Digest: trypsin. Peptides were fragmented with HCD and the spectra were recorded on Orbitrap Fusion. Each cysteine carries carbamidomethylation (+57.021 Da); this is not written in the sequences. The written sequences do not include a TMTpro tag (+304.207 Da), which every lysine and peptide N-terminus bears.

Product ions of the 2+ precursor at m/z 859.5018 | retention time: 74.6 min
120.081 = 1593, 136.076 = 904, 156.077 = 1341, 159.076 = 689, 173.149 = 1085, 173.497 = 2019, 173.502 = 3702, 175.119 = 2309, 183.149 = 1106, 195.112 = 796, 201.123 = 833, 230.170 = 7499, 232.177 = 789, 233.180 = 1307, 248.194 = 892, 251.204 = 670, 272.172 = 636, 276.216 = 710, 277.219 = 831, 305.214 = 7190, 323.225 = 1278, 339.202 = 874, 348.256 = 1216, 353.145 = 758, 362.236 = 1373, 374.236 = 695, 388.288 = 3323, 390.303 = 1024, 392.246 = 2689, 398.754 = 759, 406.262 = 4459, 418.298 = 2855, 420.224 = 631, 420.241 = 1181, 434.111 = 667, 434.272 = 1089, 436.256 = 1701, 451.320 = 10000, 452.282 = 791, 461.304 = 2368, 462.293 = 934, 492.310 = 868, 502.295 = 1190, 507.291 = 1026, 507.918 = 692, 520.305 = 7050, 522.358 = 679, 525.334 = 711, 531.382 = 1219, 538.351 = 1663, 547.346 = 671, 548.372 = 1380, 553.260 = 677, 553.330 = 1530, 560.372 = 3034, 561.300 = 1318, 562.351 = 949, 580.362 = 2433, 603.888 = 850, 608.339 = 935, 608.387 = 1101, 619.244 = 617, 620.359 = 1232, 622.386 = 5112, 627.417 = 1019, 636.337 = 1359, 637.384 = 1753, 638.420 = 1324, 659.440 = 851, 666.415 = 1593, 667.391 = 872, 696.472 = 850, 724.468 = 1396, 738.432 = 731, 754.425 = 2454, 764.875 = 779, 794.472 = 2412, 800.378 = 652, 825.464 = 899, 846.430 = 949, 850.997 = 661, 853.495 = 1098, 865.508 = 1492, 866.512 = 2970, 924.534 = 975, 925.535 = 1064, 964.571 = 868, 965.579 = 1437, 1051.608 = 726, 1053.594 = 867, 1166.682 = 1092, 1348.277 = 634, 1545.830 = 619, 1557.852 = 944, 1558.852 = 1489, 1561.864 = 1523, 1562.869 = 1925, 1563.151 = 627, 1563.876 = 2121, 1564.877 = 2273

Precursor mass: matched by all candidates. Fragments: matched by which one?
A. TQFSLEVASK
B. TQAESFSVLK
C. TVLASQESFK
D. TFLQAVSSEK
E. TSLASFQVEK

Best fit: D
Matched ions (b and y): 3 for A, 2 for B, 2 for C, 13 for D and 3 for E.

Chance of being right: 99%
Assigned peaks: imm F = 120.081 | cleaved tag = 305.214 | b1 = 406.262 | y1 = 451.320 | a2 = 525.334 | b2 = 553.330 | y2-H2O = 562.351 | y2 = 580.362 | a3 = 638.420 | b3 = 666.415 | y3 = 667.391 | y4 = 754.425 | b4 = 794.472 | y5 = 853.495 | b5 = 865.508 | y6 = 924.534 | y6 isotope = 925.535 | b6 = 964.571 | b7 = 1051.608